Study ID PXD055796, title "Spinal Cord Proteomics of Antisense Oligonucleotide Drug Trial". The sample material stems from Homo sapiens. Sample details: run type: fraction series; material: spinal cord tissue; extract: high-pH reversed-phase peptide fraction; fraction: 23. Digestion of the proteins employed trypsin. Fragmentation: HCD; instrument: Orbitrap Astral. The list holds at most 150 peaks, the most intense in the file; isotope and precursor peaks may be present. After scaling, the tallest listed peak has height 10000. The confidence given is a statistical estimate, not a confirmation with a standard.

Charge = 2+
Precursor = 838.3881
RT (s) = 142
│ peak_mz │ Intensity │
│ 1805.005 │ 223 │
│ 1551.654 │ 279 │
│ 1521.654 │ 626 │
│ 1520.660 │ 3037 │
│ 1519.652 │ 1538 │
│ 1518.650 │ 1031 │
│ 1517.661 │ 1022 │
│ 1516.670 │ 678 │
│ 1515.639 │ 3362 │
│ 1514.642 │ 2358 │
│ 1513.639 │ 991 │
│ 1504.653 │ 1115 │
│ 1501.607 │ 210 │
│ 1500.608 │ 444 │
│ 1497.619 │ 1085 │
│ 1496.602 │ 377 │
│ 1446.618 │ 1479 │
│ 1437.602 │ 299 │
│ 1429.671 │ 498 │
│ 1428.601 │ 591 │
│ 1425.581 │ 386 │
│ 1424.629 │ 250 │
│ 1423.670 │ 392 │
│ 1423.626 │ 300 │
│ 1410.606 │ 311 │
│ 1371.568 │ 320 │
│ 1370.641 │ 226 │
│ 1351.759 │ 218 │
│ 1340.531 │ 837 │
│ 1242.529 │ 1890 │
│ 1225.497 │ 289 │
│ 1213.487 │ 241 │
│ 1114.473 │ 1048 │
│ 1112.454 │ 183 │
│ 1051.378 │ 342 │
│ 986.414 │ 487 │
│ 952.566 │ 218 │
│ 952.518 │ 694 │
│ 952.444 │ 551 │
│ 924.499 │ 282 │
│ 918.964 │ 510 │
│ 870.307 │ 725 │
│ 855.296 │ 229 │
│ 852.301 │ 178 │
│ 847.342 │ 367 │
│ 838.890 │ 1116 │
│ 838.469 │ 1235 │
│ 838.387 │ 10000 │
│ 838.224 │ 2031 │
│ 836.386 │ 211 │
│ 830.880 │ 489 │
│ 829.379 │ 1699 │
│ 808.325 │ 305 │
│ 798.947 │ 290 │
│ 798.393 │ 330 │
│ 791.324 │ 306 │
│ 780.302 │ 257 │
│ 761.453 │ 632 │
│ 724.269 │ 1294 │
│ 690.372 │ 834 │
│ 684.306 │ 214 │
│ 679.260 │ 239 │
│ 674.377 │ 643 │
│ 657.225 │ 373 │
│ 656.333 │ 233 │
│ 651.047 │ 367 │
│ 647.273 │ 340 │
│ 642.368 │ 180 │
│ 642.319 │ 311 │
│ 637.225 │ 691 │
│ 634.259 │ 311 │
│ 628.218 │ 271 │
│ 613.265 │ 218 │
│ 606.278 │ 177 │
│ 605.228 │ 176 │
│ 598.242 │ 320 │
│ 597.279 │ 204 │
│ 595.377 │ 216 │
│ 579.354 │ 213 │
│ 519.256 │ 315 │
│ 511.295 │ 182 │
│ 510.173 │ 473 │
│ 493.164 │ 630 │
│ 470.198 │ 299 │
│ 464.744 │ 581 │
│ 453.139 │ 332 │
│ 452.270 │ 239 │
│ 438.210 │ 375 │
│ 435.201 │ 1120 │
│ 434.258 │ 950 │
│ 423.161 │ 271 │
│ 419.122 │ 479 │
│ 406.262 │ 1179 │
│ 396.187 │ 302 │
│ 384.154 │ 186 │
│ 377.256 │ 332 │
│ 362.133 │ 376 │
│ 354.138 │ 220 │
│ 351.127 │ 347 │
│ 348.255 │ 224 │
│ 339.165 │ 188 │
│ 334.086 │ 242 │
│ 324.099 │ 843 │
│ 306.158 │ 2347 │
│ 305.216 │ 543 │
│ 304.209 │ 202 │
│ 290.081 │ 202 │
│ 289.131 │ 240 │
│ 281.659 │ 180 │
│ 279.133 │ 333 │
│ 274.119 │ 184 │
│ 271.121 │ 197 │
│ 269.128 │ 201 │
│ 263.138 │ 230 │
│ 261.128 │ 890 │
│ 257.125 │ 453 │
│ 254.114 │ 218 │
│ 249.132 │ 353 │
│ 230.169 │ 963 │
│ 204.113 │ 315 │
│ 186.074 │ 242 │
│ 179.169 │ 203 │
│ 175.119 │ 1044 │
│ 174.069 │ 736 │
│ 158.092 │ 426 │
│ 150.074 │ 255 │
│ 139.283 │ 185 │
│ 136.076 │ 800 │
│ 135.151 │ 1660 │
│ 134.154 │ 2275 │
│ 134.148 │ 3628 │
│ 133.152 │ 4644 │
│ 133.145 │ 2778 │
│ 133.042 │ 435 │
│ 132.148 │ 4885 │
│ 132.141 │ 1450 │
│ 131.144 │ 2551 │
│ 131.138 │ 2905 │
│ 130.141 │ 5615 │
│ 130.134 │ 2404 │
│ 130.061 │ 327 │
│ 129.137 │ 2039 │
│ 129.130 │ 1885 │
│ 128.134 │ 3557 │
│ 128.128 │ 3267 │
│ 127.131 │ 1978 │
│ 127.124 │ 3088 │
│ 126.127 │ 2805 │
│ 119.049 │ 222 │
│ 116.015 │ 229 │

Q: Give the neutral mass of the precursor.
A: Multiplying (m/z − 1.00728) by 2 gives a neutral mass of 1674.762 Da.

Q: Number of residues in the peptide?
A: Number of residues: 10.

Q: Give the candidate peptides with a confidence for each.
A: (tmtpro)-EQQVYC(cam)EEMR
Chance of being right: 0.99
Alternatives: none found

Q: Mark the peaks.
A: 130.141 (reporter); 132.148 (reporter); 133.152 (reporter); 134.148 (reporter); 128.134 (reporter); 128.128 (reporter); 127.124 (reporter); 131.138 (reporter); 126.127 (reporter); 133.145 (reporter); 131.144 (reporter); 130.134 (reporter); 306.158 (y2); 134.154 (reporter); 129.137 (reporter); 127.131 (reporter); 1242.529 (y9); 129.130 (reporter); 829.379 (parent-H2O++); 135.151 (reporter); 132.141 (reporter); 724.269 (y5); 406.262 (a1); 435.201 (y3); 1114.473 (y8); 175.119 (y1); 434.258 (b1); 690.372 (b3); 136.076 (imm(Y)); 870.307 (y6-NH3); 952.518 (b5); 305.216 (cleaved tag); 986.414 (y7); 419.122 (C(cam)EE internal); 133.042 (imm(C(cam))); 158.092 (y1-NH3); 519.256 (QQVY internal); 1225.497 (y9-NH3); 289.131 (y2-NH3); 1370.641 (b8); 613.265 (y9-NH3++)

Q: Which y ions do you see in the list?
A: y1, y2, y3, y5, y7, y8 and y9.

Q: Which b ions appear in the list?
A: b1, b3, b5 and b8.